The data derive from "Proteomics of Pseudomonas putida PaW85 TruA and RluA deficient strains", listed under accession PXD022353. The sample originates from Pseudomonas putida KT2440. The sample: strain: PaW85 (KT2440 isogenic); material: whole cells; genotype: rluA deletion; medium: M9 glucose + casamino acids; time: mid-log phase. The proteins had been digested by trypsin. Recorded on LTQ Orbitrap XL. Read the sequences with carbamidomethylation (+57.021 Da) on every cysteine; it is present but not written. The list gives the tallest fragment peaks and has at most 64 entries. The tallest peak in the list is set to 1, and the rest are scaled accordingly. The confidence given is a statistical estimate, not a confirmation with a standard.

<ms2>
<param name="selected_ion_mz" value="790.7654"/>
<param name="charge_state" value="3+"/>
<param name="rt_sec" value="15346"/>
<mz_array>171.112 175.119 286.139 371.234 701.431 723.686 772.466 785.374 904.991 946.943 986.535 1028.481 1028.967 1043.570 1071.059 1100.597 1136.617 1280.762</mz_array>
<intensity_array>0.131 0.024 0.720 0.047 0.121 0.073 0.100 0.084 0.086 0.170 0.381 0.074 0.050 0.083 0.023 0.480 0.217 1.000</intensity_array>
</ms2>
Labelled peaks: 171.11 b2, 175.12 y1, 286.14 b3, 701.43 y6, 772.47 y7, 986.54 y17(2+), 1100.60 y19(2+), 1280.76 y12
Candidate peptides:
1. VADLYDYLHPAVLQAVQTVVR - 0.75
2. VADLYDYLHPAVLQALNTVVR - 0.15
Observed mass: 2369.274 Da